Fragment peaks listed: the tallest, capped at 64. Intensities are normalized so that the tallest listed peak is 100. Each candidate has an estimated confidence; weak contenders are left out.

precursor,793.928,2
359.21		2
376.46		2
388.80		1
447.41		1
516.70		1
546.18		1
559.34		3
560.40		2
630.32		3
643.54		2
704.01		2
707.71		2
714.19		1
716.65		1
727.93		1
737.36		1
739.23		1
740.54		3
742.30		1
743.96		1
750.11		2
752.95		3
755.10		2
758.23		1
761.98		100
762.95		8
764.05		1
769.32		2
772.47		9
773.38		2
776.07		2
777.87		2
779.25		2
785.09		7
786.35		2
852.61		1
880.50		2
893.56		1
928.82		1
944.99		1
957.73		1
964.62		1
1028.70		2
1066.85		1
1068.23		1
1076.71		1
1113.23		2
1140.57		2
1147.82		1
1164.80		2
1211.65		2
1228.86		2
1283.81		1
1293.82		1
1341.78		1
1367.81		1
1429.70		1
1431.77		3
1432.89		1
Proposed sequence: (+229.16)-EAEASYM(+15.99)LAK(+229.16)
ID confidence: 90%
Runners-up: n/a
Monoisotopic mass: 1585.8427 Da
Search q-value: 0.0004
Protein: Protein O-mannosyl-transferase TMTC3 (Tmtc3, Q8BRH0)
Observed mass: 1585.841 Da
Fragment ions:
359.21		2 = n/a
376.46		2 = y1+
388.80		1 = n/a
447.41		1 = n/a
516.70		1 = n/a
546.18		1 = n/a
559.34		3 = b3+
560.40		2 = n/a
630.32		3 = b4+
643.54		2 = n/a
704.01		2 = n/a
707.71		2 = n/a
714.19		1 = n/a
716.65		1 = n/a
727.93		1 = n/a
737.36		1 = n/a
739.23		1 = n/a
740.54		3 = n/a
742.30		1 = n/a
743.96		1 = n/a
750.11		2 = n/a
752.95		3 = n/a
755.10		2 = n/a
758.23		1 = n/a
761.98		100 = n/a
762.95		8 = n/a
764.05		1 = n/a
769.32		2 = n/a
772.47		9 = n/a
773.38		2 = n/a
776.07		2 = n/a
777.87		2 = n/a
779.25		2 = n/a
785.09		7 = parent-H2O++
786.35		2 = n/a
852.61		1 = n/a
880.50		2 = b6+
893.56		1 = n/a
928.82		1 = n/a
944.99		1 = n/a
957.73		1 = n/a
964.62		1 = n/a
1028.70		2 = n/a
1066.85		1 = n/a
1068.23		1 = n/a
1076.71		1 = n/a
1113.23		2 = n/a
1140.57		2 = n/a
1147.82		1 = n/a
1164.80		2 = n/a
1211.65		2 = n/a
1228.86		2 = n/a
1283.81		1 = n/a
1293.82		1 = n/a
1341.78		1 = n/a
1367.81		1 = n/a
1429.70		1 = n/a
1431.77		3 = n/a
1432.89		1 = n/a

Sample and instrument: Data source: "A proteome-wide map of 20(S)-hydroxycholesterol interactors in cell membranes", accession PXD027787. Derived from Mus musculus. Experimental condition: strain: NIH3T3; material: cell lysate; extract: biotinylated 20(S)-hydroxycholesterol probe pulldown; method: TMT10plex labelling, real-time search. The proteins underwent trypsin digestion. Fragmentation = CID. Low-resolution MS/MS; allow 0.5 m/z on fragment masses.